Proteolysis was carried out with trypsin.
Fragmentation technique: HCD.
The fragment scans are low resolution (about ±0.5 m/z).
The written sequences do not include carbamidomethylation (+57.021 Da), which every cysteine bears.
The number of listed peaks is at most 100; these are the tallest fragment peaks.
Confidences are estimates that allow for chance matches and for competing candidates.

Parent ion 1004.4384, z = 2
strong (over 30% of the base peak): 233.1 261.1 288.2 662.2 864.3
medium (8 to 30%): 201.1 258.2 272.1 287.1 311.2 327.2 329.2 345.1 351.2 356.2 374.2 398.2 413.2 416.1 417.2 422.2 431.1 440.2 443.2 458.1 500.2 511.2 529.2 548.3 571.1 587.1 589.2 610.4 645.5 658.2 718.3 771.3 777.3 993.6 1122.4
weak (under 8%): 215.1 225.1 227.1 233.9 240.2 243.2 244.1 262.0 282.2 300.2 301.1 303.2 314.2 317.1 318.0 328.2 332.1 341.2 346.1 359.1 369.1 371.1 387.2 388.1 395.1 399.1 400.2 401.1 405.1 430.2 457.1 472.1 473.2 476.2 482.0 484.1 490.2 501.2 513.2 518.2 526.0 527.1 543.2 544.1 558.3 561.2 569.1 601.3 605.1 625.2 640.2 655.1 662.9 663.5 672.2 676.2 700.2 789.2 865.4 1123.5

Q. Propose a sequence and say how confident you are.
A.
#1 MEIGSAEAPEESDNMEIR - 99%

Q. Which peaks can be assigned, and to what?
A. 233.1 (a2), 261.1 (b2), 288.2 (y2), 356.2 (b3-H2O), 374.2 (b3), 400.2 (y3-NH3), 413.2 (b4-H2O), 417.2 (y3), 431.1 (b4), 490.2 (a5), 500.2 (b5-H2O), 518.2 (b5), 548.3 (y4), 561.2 (a6), 571.1 (b6-H2O), 589.2 (b6), 610.4 (y10++), 662.2 (y5), 700.2 (b7-H2O), 718.3 (b7), 771.3 (b8-H2O), 777.3 (y6), 864.3 (y7), 865.4 (y7 13C), 1122.4 (y9), 1123.5 (y9 13C)

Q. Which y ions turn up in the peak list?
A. y2, y3, y4, y5, y6, y7, y9 and y10.

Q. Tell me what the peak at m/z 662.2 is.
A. m/z 662.2, ion y5, the last 5 residues (NMEIR), charge 1+.